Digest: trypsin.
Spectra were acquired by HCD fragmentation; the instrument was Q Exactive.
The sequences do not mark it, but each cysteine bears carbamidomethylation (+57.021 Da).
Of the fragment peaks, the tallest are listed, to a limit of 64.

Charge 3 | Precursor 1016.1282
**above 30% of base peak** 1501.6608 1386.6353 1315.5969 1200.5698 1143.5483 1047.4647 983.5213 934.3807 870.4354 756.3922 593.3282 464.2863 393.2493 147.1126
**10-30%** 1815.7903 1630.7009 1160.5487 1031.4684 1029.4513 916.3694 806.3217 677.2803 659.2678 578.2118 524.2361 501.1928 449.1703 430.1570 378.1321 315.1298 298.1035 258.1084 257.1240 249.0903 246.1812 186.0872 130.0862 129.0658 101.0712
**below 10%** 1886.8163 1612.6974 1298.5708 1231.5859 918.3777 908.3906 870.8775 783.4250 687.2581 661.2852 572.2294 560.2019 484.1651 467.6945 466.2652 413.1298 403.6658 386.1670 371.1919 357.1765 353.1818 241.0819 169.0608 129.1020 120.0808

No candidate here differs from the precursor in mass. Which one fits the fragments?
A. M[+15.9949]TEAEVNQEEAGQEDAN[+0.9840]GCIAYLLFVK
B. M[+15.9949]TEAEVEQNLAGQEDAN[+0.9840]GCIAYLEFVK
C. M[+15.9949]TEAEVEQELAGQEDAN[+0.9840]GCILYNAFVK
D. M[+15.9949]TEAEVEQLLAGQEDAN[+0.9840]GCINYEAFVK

Candidate D.

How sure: confident
Ion assignments:
m/z 1315.5969: y11
m/z 870.4354: y7
m/z 1200.5698: y10
m/z 1047.4647: b9
m/z 934.3807: b8
m/z 1386.6353: y12
m/z 1501.6608: y13
m/z 464.2863: y4
m/z 983.5213: y8
m/z 1143.5483: y9
m/z 393.2493: y3
m/z 147.1126: y1
m/z 593.3282: y5
m/z 756.3922: y6
m/z 1630.7009: y14
m/z 186.0872: int. GQ
m/z 677.2803: b6
m/z 578.2118: b5
m/z 246.1812: y2
m/z 249.0903: b2
m/z 258.1084: int. EQ
m/z 1029.4513: b9-H2O
m/z 1815.7903: y16
m/z 806.3217: b7
m/z 101.0712: imm Q
m/z 659.2678: b6-H2O
m/z 449.1703: b4
m/z 1160.5487: b10
m/z 130.0862: y1-NH3
m/z 257.1240: int. AGQ
m/z 916.3694: b8-H2O
m/z 378.1321: b3
m/z 430.1570: int. GQED
m/z 129.0658: int. AG
m/z 315.1298: int. GQE
m/z 1231.5859: b11
m/z 386.1670: int. AGQE
m/z 560.2019: b5-H2O
m/z 353.1818: int. EQL-H2O
m/z 1612.6974: y14-H2O
m/z 1298.5708: y11-NH3
m/z 129.1020: y1-H2O
m/z 120.0808: imm F
m/z 357.1765: int. VEQ
m/z 1886.8163: y17
m/z 371.1919: int. EQL
m/z 870.8775: y15-H2O^2
m/z 908.3906: y16^2